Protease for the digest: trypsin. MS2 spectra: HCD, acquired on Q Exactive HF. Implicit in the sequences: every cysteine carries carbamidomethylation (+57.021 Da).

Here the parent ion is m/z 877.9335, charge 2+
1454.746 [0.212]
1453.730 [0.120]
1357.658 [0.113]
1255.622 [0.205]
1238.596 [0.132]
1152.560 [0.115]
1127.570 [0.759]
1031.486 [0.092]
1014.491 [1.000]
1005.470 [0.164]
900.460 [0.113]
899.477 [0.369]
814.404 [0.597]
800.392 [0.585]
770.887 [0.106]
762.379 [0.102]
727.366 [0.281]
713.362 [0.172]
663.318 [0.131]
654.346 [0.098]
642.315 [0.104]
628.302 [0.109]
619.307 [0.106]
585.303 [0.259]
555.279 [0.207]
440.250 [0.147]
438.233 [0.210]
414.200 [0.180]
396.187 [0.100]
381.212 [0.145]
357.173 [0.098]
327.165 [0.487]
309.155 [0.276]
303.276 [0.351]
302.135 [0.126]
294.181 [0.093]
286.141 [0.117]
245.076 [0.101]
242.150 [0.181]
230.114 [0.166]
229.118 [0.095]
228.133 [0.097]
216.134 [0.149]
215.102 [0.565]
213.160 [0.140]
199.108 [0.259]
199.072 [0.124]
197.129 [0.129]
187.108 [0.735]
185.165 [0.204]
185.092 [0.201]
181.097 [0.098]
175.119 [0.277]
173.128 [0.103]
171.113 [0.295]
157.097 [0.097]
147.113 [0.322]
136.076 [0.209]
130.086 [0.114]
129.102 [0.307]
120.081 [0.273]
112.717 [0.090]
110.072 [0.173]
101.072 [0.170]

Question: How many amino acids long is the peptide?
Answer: A total of 16 residues.

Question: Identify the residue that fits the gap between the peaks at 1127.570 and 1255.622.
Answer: Observed 128.052, residue mass 128.059, matched to glutamine (Q).

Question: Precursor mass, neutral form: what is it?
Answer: Take the m/z, subtract 1.00728, multiply what remains by 2, and you get 1753.852 Da.

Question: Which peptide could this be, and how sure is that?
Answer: DVSPTQIDVSQFGSFK
Chance of being right: 99%

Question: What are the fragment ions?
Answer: 1014.491 y9, 1127.570 y10, 187.108 a2, 800.392 y7, 215.102 b2, 327.165 internal PTQ, 147.113 y1, 129.102 y1-H2O, 171.113 internal PT-CO, 727.366 y13++, 309.155 internal PTQ-H2O, 120.081 imm(F), 199.108 internal PT, 585.303 y5, 438.233 y4, 555.279 y10-H2O++, 1255.622 y11, 185.092 internal SP, 242.150 internal QI, 414.200 internal SPTQ, 713.362 y6, 101.072 imm(Q), 230.114 internal TQ, 440.250 internal PTQI, 381.212 y3, 1238.596 y11-NH3, 302.135 b3, 1453.730 y13, 286.141 internal SPT, 1152.560 b11-H2O, 130.086 y1-NH3, 619.307 y11-H2O++, 770.887 y14++, 762.379 y14-NH3++, 181.097 internal PT-H2O, 654.346 internal PTQIDV, 157.097 internal SP-CO, 229.118 internal ID, 294.181 y2

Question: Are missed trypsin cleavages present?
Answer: It has none.

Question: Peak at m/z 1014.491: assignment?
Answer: That's y9 at m/z 1014.491, in other words the last 9 residues (DVSQFGSFK), charge 1+.

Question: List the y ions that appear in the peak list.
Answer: y1, y2, y3, y4, y5, y6, y7, y9, y10, y11, y13 and y14.